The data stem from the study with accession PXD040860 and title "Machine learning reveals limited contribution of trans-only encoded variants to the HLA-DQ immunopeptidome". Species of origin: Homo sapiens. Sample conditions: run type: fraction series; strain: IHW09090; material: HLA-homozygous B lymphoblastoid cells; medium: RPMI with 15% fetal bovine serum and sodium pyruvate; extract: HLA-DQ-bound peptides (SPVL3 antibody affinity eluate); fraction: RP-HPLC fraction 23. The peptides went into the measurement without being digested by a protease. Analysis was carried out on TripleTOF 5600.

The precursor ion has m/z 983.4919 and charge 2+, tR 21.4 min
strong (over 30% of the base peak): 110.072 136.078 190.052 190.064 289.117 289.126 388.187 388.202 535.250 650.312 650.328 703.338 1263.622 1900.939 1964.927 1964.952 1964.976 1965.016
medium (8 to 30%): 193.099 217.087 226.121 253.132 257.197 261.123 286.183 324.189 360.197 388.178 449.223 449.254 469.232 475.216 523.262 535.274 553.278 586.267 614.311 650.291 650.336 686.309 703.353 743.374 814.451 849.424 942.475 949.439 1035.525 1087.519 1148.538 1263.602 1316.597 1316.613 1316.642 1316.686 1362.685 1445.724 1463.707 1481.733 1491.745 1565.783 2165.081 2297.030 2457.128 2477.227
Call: [Acetyl]-M[Oxidation]VVSEVDIAKADPAAASHP (99%)
Formula: C84H136N22O30S
Intensity explained: 33%
Bonds covered: 10 of 18
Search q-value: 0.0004
From protein: Interferon-induced GTP-binding protein Mx1 (MX1, P20591)
Protein positions: 1-19
Species: Homo sapiens
Order taken from the database: D7-I8, A9-D12, A14-S17, H18-P19
Peak identities: 110.072 = imm(H) | 190.052 = b1+ | 253.132 = y2+ | 261.123 = a2+ | 289.126 = b2+ | 360.197 = a3+ | 388.187 = b3+ | 475.216 = b4+ | 553.278 = y6+ | 650.312 = b12-NH3++ | 650.328 = y7+ | 703.338 = b6+ | 1035.525 = y11+ | 1263.622 = y13+ | 1316.642 = b12+ | 1362.685 = y14+ | 1491.745 = y15+